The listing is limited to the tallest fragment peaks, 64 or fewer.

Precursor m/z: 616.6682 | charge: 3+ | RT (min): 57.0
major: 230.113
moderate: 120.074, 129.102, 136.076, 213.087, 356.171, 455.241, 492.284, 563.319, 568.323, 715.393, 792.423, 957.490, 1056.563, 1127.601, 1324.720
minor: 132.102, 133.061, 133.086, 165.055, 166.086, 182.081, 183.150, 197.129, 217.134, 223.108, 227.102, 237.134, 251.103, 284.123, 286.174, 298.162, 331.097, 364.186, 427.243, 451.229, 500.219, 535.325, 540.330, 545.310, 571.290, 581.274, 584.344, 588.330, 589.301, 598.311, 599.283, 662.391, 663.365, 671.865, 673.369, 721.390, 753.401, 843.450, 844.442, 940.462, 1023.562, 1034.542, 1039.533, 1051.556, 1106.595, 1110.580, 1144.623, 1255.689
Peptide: FAHVIFQNVAKSYLPN 0.99
Monoisotopic mass: 1846.9730 Da
Error: +5.3 ppm
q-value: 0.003
Protein match: Tax1-binding protein 1 (TAX1BP1, Q86VP1)
Species: Homo sapiens
Neutral mass: 1846.983 Da
Residues whose order the peaks leave open: F1-H3
Peak assignments: y2 230.11, b10 1127.60, b8 957.49, b3 356.17, b4 455.24, b5 568.32, b9 1056.56, Y immonium 136.08, b12-H2O 1324.72, b6 715.39, y2-NH3 213.09, KSYL internal 492.28, y7 792.42, b7 843.45, SY internal 251.10, b10-NH3 1110.58, b13++ 753.40, a4 427.24, b8-NH3 940.46, y1 133.06, a5 540.33, b12++ 671.87, SY-CO internal 223.11, b9-NH3 1039.53, HV internal 237.13, SYL internal 364.19, b11 1255.69, y6 721.39

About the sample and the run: The biological source of the sample is Homo sapiens. The sample: strain: C1R.B*35:01; material: B-lymphoblastoid cells; genotype: transfected with HLA-B*35:01; treatment: uninfected; extract: HLA class I peptides immunopurified with W6/32 antibody; fraction: pool 9. The peptides were analyzed without enzymatic digestion. The instrument in this experiment was Q Exactive.